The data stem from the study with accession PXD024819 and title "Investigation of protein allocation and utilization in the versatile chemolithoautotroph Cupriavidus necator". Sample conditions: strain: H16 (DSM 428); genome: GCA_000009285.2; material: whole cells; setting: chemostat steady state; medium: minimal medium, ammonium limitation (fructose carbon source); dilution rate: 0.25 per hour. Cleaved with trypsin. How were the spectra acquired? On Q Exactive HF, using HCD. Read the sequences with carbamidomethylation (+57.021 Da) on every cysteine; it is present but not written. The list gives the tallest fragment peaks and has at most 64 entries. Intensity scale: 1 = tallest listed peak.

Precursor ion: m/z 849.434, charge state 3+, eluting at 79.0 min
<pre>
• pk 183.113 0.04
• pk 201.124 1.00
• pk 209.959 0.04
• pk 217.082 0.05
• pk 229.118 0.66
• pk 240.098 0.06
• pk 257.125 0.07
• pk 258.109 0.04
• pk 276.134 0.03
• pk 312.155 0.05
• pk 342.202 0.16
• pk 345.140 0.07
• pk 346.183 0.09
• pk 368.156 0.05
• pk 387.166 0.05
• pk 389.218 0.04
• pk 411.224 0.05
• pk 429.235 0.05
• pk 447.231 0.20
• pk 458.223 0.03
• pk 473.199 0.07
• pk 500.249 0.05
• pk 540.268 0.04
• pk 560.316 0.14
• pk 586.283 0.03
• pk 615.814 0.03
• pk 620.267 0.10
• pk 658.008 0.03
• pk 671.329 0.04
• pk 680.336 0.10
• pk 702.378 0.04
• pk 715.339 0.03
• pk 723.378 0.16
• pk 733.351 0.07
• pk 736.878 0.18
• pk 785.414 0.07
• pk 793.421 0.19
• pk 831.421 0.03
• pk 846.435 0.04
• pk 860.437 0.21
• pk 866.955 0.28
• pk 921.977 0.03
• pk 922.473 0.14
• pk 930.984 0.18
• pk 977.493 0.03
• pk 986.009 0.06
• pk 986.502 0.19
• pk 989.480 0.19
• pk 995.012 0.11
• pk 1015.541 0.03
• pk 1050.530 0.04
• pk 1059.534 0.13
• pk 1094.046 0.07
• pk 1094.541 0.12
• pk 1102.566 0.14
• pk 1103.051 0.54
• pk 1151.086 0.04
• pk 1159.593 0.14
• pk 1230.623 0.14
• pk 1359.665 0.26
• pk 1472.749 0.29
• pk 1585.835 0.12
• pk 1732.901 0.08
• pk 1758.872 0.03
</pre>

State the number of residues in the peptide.
It contains 22 residues.

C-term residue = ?
Arginine, i.e. R.

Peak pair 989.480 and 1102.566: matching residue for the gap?
A residue mass of 113.084, that of leucine or isoleucine (L/I), matches the observed gap of 113.086.

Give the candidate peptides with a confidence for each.
DIISEQQFIIEQLEHYITGGGR
Conf.: 99%
Runners-up: nothing close

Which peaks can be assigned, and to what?
y4 at 346.183 | y5 at 447.231 | y6 at 560.316 | y7 at 723.378 | y8 at 860.437 | y9 at 989.480 | y10 at 1102.566 | y11 at 1230.623 | y11^2+ at 615.814 | y12 at 1359.665 | y12^2+ at 680.336 | y13 at 1472.749 | y13^2+ at 736.878 | y14 at 1585.835 | y14^2+ at 793.421 | y15 at 1732.901 | y15^2+ at 866.955 | y16^2+ at 930.984 | y17^2+ at 995.012 | y18^2+ at 1059.534 | y19^2+ at 1103.051 | y20^2+ at 1159.593 | b2 at 229.118 | b3 at 342.202 | b4 at 429.235 | b17^2+ at 1050.530 | y12-H2O^2+ at 671.329 | y16-H2O^2+ at 921.977 | y16-NH3^2+ at 922.473 | y17-H2O^2+ at 986.009 | y17-NH3^2+ at 986.502 | y19-H2O^2+ at 1094.046 | y19-NH3^2+ at 1094.541 | y20-NH3^2+ at 1151.086 | b4-H2O at 411.224 | b5-H2O at 540.268 | a2 at 201.124 | int. SE at 217.082 | int. EQ-H2O at 240.098 | int. QQ at 257.125 | int. EQ at 258.109 | int. QF at 276.134 | int. SEQ at 345.140 | int. QFI at 389.218 | int. ISEQ at 458.223 | int. SEQQ at 473.199

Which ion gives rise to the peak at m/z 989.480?
The signal at m/z 989.480 is annotated y9: the last 9 residues (EHYITGGGR), charge 1+.

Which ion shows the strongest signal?
m/z 201.124 is assigned as a2, that is, the first 2 residues (DI), charge 1+, minus CO.